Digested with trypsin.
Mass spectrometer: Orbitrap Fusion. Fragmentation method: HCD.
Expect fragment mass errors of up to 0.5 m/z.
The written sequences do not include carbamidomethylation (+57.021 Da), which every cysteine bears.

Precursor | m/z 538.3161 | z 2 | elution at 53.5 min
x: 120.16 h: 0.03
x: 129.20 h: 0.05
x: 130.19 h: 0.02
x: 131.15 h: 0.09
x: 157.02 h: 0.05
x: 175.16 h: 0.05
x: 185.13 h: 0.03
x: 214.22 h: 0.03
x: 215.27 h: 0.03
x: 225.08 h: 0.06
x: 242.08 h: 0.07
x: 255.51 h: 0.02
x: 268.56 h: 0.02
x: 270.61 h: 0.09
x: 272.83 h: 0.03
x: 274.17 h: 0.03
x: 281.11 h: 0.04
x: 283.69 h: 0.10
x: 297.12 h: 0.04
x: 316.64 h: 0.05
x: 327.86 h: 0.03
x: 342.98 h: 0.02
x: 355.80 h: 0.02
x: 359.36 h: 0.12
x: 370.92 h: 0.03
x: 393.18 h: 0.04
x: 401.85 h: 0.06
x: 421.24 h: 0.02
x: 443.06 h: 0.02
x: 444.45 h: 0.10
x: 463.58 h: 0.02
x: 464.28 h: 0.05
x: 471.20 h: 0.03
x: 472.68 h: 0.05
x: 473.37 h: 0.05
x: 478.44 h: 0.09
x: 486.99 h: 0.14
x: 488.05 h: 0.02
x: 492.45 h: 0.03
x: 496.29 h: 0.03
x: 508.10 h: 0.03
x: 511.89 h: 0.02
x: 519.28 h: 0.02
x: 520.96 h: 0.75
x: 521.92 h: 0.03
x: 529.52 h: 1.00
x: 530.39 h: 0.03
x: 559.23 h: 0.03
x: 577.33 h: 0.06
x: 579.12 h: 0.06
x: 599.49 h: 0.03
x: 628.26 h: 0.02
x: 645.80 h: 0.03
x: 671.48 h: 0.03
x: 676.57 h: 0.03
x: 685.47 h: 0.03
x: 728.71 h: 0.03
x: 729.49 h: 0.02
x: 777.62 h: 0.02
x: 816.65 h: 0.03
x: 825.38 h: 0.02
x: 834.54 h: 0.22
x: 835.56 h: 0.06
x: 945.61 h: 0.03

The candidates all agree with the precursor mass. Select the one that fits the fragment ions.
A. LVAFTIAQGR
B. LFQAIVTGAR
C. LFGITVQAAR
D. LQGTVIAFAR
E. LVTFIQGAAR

It's D: LQGTVIAFAR. The matched b and y ions number 3 for A, 1 for B, 3 for C, 8 for D and 1 for E.

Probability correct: 99%
Matched peaks:
m/z 529.52: prec-H2O++
m/z 834.54: y8
m/z 242.08: b2
m/z 577.33: y5
m/z 225.08: b2-NH3
m/z 835.56: y8 13C
m/z 464.28: y4
m/z 175.16: y1
m/z 281.11: b3-H2O
m/z 393.18: y3
m/z 120.16: imm F
m/z 945.61: y9-NH3
m/z 214.22: a2